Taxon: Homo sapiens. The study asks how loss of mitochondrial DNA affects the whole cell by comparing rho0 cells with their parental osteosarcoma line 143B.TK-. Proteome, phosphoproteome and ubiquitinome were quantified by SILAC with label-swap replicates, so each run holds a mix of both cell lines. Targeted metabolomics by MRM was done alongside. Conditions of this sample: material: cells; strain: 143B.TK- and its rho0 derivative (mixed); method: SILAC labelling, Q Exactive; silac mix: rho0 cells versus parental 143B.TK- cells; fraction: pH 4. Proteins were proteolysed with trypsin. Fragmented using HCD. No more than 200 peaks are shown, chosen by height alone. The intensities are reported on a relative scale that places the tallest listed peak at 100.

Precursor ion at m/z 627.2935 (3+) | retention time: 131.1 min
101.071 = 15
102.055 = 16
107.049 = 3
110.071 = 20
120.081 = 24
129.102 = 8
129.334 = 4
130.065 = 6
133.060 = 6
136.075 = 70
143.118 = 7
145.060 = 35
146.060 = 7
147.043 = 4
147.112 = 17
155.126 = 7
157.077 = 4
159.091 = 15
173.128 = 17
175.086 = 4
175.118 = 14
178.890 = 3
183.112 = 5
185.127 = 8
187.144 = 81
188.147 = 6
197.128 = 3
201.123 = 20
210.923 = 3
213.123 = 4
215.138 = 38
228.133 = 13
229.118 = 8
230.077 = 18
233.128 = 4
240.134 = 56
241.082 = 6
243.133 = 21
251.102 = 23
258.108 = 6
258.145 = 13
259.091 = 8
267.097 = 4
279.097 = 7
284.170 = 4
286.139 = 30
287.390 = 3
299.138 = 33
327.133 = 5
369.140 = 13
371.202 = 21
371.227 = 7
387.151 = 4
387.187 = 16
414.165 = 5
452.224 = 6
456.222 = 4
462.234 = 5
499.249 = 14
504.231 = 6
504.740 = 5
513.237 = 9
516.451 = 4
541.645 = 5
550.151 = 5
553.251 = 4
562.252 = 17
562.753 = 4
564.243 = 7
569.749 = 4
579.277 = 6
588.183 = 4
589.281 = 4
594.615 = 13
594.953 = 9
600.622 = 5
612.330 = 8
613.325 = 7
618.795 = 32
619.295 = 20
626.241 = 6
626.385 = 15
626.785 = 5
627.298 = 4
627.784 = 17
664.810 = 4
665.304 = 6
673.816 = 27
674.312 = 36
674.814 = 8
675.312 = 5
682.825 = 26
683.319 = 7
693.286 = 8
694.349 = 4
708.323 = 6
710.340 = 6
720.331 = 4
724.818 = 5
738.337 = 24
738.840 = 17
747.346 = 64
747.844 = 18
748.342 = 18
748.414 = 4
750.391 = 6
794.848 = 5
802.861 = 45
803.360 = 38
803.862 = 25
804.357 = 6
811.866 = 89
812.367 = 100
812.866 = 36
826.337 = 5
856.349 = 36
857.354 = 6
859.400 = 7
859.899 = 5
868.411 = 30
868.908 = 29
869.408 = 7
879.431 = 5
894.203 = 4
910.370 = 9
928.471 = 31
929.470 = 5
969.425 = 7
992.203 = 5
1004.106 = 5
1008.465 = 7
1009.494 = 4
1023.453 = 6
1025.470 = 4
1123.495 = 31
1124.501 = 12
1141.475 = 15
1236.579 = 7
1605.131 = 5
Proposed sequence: [+43.0058]-TIEEQLDEEHLESHK, probability 99%
Molecular formula: C78H122N22O32 | Intensity explained: 59% | Taxon: Homo sapiens | Measured neutral mass: 1878.859 Da
Fragment ions:
101.071	immonium Q
102.055	immonium E
110.071	immonium H
129.102	y1-H2O
145.060	b1
147.112	y1
201.123	int(LD-CO)
215.138	int(IE-CO)
229.118	int(LD)
240.134	b2-H2O
241.082	int(EE-H2O)
243.133	int(IE)
258.108	int(EQ)
258.145	b2
259.091	int(EE)
284.170	y2
369.140	int(EEQ-H2O)
371.202	y3
387.151	int(EEQ)
387.187	b3
504.740	y8++
553.251	y9-H2O++
562.252	y9++
562.753	y9++ 13C
579.277	y14+++
613.325	y5
618.795	y10++
619.295	y10++ 13C
673.816	y11-H2O++
674.312	y11-NH3++
674.814	y11-NH3++ 13C
675.312	y11-NH3++ 13C2
682.825	y11++
738.337	y12-H2O++
738.840	y12-H2O++ 13C
747.346	y12++
747.844	y12++ 13C
748.342	y12++ 13C2
750.391	y6
802.861	y13-H2O++
803.360	y13-H2O++ 13C
803.862	y13-H2O++ 13C2
804.357	y13-H2O++ 13C3
811.866	y13++
812.367	y13++ 13C
812.866	y13++ 13C2
859.400	y14-H2O++
859.899	y14-H2O++ 13C
868.411	y14++
868.908	y14++ 13C
869.408	y14++ 13C2
879.431	y7
1008.465	y8
1123.495	y9
1124.501	y9 13C
1236.579	y10